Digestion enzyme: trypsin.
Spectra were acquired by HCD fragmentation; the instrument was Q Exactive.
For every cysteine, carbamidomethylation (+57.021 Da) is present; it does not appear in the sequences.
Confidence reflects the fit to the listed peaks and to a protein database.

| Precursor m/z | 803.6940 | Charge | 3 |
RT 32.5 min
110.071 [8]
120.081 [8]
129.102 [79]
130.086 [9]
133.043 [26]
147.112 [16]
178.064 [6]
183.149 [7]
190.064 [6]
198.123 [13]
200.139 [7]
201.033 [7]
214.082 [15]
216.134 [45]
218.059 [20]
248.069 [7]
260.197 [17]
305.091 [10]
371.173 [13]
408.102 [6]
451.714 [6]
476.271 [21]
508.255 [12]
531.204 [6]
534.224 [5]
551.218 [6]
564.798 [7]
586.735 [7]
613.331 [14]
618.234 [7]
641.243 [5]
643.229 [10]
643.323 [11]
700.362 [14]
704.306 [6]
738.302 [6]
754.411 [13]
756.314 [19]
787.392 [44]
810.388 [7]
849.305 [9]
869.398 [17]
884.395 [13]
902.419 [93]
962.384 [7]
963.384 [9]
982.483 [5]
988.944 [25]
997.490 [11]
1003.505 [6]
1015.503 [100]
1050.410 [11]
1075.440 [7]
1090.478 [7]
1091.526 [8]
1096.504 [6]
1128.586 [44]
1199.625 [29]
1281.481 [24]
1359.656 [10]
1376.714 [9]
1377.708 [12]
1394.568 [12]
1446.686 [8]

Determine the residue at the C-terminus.
Lysine, written K.

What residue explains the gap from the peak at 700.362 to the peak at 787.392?
Observed difference: 87.030. Matching residue: serine (S). Residue mass: 87.032.

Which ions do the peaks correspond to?
1015.503 (y9), 902.419 (y8), 129.102 (y1-H2O), 216.134 (internal-SK), 787.392 (y7), 1128.586 (y10), 1199.625 (y11), 133.043 (imm. C(cam)), 988.944 (y17++), 1281.481 (b11), 476.271 (y4), 218.059 (b2), 260.197 (y2), 147.112 (y1), 613.331 (y5), 700.362 (y6), 371.173 (internal-PLC), 198.123 (internal-SK-H2O), 508.255 (y9++), 1394.568 (b12), 997.490 (y9-H2O), 1050.410 (b9), 643.323 (b6), 1359.656 (y12), 305.091 (b3), 963.384 (b8), 130.086 (y1-NH3), 110.071 (imm. H), 1446.686 (y13), 1075.440 (b19++), 618.234 (internal-PLCCS), 564.798 (y10++), 248.069 (internal-CS), 1096.504 (y19++), 531.204 (internal-PLCC), 451.714 (y8++), 408.102 (internal-CCS), 190.064 (a2), 641.243 (b11++)

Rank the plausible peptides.
GCSKPLCCSCALLDSSHSELK
Certainty: near certain

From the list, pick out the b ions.
b2, b3, b6, b8, b9, b11, b12 and b19.

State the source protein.
Protein PML (PML, P29590), residues 206 to 226.

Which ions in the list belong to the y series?
y1, y2, y4, y5, y6, y7, y8, y9, y10, y11, y12, y13, y17 and y19.

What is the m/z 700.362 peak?
The annotation at m/z 700.362 is y6, which stands for the last 6 residues (SHSELK), charge 1+.